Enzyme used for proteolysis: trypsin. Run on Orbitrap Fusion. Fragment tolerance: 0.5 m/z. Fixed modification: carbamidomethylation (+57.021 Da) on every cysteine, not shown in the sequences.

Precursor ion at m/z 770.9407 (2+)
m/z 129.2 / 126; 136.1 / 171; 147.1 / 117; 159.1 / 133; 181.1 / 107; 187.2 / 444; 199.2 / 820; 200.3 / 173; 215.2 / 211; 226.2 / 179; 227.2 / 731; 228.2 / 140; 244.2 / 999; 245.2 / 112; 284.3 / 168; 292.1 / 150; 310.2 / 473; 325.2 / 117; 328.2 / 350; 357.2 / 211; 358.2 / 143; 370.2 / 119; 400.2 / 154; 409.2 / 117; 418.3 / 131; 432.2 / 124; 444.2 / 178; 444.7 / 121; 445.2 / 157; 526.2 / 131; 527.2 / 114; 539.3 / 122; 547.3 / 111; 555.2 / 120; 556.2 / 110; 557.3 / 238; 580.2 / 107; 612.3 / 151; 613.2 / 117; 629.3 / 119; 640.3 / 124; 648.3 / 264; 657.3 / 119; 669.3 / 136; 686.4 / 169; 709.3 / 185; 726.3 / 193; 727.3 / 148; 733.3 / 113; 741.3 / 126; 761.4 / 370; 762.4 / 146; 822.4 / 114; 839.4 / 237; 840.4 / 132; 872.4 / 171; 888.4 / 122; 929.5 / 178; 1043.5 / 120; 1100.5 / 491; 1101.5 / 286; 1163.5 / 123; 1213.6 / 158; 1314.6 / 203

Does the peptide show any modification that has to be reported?
None.

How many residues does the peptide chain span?
14 residues long.

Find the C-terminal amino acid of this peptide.
Lysine, symbol K.

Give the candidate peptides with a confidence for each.
ILTLGNGWELSIPK
How sure: 99%

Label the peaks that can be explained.
mz,ion
244.2,y2
199.2,a2
227.2,b2
1100.5,y10
310.2,b3-H2O
328.2,b3
1101.5,y10 13C
557.3,y5
357.2,y3
1314.6,y12
226.2,y2-H2O
444.2,y4
929.5,y8
872.4,y7
686.4,y6
1213.6,y11
612.3,b6
669.3,b7
159.1,immonium W
1043.5,y9
147.1,y1

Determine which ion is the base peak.
m/z 244.2 represents y2, namely the last 2 residues (PK), charge 1+.

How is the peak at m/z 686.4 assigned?
The peak at m/z 686.4 is y6: the last 6 residues (ELSIPK), charge 1+.

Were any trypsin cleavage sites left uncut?
Zero missed sites.

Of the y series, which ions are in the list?
y1, y2, y3, y4, y5, y6, y7, y8, y9, y10, y11 and y12.